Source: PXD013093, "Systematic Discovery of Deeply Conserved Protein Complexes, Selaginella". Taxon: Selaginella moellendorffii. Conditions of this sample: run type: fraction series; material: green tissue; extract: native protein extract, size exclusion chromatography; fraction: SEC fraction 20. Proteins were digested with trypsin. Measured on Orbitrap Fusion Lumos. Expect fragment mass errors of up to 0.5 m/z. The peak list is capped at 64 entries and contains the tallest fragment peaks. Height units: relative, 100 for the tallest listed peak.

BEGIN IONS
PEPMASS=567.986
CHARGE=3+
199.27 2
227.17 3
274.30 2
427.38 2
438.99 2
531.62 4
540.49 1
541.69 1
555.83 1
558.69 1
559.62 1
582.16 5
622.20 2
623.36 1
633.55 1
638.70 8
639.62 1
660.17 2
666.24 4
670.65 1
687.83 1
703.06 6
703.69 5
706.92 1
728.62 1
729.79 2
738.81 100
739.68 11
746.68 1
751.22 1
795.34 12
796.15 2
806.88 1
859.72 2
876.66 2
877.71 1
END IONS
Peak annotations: 876.66 [y7] | 438.99 [y7^2+] | 531.62 [y9^2+] | 582.16 [y10^2+] | 638.70 [y11^2+] | 703.06 [y12^2+] | 738.81 [y13^2+] | 795.34 [y14^2+] | 227.17 [b2] | 877.71 [y7 iso1]
Sequence: ILAEITGKPFEQVEK (99%)
Formula: C78H128N18O24 | Theoretical neutral mass: 1700.9349 Da | Intensity explained: 73% | Bond coverage: 7 of 14 | Protein's organism: Selaginella moellendorffii